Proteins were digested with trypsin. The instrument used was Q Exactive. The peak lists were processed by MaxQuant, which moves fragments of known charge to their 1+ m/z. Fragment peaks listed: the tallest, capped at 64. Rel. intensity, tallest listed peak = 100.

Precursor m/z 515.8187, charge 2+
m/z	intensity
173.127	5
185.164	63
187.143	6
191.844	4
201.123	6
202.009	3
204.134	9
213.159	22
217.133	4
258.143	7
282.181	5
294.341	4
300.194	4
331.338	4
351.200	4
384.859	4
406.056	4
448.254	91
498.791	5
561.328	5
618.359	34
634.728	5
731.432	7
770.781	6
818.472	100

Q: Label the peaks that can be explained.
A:
204.134,y2 +GK
351.200,y3 +F
448.254,y4 +P
618.359,y6 +GL
731.432,y7 +L
818.472,y8 +S
213.159,b2 +VI
300.194,b3 +S
282.181,b3-H2O
185.164,a2
173.127,int. IS-CO
201.123,int. IS
258.143,int. SLG

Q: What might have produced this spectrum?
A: VISLGLPFGK
Posterior probability: 99%
Runners-up: n/a

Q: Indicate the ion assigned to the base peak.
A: The peak at m/z 818.472 comes from y8, that is, the last 8 residues (SLGLPFGK), charge 1+.